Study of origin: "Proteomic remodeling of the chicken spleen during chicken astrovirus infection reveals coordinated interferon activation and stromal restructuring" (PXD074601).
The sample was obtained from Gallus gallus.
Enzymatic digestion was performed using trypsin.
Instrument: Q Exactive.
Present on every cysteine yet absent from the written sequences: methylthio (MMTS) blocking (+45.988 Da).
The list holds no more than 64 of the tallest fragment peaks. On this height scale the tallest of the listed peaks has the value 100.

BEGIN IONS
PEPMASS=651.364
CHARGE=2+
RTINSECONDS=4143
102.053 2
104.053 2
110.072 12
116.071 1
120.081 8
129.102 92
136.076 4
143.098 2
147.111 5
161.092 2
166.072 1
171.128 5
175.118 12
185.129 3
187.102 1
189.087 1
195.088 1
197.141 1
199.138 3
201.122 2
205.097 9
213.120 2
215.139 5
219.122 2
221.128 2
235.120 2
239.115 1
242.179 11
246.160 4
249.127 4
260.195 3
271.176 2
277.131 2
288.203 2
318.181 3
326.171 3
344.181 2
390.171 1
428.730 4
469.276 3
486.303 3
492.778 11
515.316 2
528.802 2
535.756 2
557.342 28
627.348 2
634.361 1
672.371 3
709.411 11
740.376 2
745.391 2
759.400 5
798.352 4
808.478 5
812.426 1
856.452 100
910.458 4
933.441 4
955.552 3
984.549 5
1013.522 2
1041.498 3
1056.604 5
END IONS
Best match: FGLKPSDAPTLR (prob. 99%)
Modified residues: none; Matched intensity: 47%; Bond coverage: 9 of 11; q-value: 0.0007; From protein: protein disulfide-isomerase (PDIA2, A0A1D5PKM6); Protein positions: 339-350; Species: Gallus gallus; Precursor neutral mass: 1300.713 Da; Specificity: one end was not made by the enzyme; Order taken from the database: F1-G2, P9-T10
Explained peaks: 175.118 y1 | 288.203 y2 | 486.303 y4 | 557.342 y5 | 672.371 y6 | 759.400 y7 | 856.452 y8 | 428.730 y8++ | 984.549 y9 | 492.778 y9++ | 205.097 b2 | 318.181 b3 | 745.391 b7 | 271.176 y2-NH3 | 469.276 y4-NH3 | 215.139 internal-TL | 120.081 imm F